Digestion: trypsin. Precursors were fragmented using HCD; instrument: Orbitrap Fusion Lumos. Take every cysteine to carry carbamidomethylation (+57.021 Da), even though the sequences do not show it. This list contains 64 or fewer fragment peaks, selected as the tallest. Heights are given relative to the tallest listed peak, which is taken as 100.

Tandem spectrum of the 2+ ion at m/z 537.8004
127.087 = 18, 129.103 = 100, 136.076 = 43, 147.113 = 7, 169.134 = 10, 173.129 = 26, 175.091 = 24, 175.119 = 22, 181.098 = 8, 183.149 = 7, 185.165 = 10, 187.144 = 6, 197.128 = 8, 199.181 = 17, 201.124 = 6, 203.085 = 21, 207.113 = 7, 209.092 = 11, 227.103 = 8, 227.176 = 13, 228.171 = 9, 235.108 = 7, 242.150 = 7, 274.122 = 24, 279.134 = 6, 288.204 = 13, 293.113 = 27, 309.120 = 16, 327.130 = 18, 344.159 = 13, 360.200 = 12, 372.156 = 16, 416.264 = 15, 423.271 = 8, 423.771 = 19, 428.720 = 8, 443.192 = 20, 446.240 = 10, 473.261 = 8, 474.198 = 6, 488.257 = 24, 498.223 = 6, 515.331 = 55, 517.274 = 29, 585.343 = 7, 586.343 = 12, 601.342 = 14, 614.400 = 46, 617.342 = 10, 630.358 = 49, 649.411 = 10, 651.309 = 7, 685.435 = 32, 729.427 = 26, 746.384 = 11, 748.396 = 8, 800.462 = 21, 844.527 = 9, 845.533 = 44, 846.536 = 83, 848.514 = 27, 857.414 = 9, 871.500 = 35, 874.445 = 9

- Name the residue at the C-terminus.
  R, arginine.

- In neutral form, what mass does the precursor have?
  1073.586 Da, i.e. (m/z − 1.00728) × 2.

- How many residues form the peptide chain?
  9 residues.

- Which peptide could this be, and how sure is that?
  1. EPYAVVQLR	99%

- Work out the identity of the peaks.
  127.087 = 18 ?, 129.103 = 100 ?, 136.076 = 43 imm. Y, 147.113 = 7 ?, 169.134 = 10 ?, 173.129 = 26 ?, 175.091 = 24 ?, 175.119 = 22 y1, 181.098 = 8 ?, 183.149 = 7 ?, 185.165 = 10 ?, 187.144 = 6 ?, 197.128 = 8 ?, 199.181 = 17 ?, 201.124 = 6 ?, 203.085 = 21 ?, 207.113 = 7 ?, 209.092 = 11 b2-H2O, 227.103 = 8 b2, 227.176 = 13 ?, 228.171 = 9 ?, 235.108 = 7 ?, 242.150 = 7 ?, 274.122 = 24 ?, 279.134 = 6 ?, 288.204 = 13 y2, 293.113 = 27 ?, 309.120 = 16 ?, 327.130 = 18 ?, 344.159 = 13 ?, 360.200 = 12 ?, 372.156 = 16 b3-H2O, 416.264 = 15 y3, 423.271 = 8 ?, 423.771 = 19 ?, 428.720 = 8 ?, 443.192 = 20 b4-H2O, 446.240 = 10 ?, 473.261 = 8 ?, 474.198 = 6 ?, 488.257 = 24 ?, 498.223 = 6 ?, 515.331 = 55 y4, 517.274 = 29 ?, 585.343 = 7 ?, 586.343 = 12 ?, 601.342 = 14 ?, 614.400 = 46 y5, 617.342 = 10 ?, 630.358 = 49 ?, 649.411 = 10 ?, 651.309 = 7 ?, 685.435 = 32 y6, 729.427 = 26 ?, 746.384 = 11 ?, 748.396 = 8 ?, 800.462 = 21 ?, 844.527 = 9 ?, 845.533 = 44 ?, 846.536 = 83 ?, 848.514 = 27 ?, 857.414 = 9 ?, 871.500 = 35 ?, 874.445 = 9 ?
Probably mixed in: AMAAVLAAAER/2 at m/z 537.29, with 203.085 = b2, 274.122 = b3, 446.240 = y4, 517.274 = y5, 630.358 = y6, 729.427 = y7, 800.462 = y8, 871.500 = y9